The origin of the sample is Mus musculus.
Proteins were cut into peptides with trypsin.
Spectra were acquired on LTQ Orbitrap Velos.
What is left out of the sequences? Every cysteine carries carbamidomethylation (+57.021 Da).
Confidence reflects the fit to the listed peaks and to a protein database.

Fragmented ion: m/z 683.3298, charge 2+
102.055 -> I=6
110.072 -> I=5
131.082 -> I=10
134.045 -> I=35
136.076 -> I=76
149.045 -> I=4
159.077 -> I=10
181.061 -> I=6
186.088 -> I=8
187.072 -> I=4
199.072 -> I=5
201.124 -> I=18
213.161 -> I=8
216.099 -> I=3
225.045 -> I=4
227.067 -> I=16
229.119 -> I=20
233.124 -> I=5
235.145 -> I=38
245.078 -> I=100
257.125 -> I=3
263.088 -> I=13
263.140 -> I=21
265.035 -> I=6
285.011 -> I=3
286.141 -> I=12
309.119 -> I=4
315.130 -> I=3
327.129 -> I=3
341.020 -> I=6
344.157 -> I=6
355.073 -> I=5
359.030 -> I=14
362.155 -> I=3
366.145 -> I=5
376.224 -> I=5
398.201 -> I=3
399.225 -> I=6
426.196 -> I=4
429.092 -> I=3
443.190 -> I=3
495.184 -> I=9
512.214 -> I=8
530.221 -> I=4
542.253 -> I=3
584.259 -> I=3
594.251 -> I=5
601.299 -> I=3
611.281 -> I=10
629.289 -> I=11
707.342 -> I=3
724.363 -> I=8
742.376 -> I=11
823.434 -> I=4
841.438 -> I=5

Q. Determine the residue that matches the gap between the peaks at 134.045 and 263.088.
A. The gap amounts to 129.043; the matching residue is glutamate (E) at residue mass 129.043.

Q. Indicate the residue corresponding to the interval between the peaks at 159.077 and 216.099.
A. The gap comes to 57.022. The residue that fits is glycine (G), residue mass 57.021.

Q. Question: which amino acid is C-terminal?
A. D (aspartate).

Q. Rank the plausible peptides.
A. SAGQGEVLVYVED (high, 99%)

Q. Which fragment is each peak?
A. 102.06 imm(E), 131.08 a2+, 134.05 y1+, 136.08 imm(Y), 159.08 b2+, 186.09 int GQ, 187.07 int GE, 201.12 int EV-CO, 213.16 int VL, 216.10 b3+, 229.12 int EV, 235.15 int VY-CO, 245.08 y2-H2O+, 257.13 int AGQ, 263.09 y2+, 263.14 int VY, 286.14 int GEV, 315.13 int QGE, 327.13 b4-NH3+, 344.16 b4+, 362.16 y3+, 376.22 int LVY, 399.23 int GEVL, 512.21 b6-H2O+, 530.22 b6+, 601.30 a7+, 611.28 b7-H2O+, 629.29 b7+, 724.36 b8-H2O+, 742.38 b8+, 823.43 b9-H2O+, 841.44 b9+

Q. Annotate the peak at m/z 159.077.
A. The ion at m/z 159.077 is b2+, corresponding to the first 2 residues (SA), charge 1+.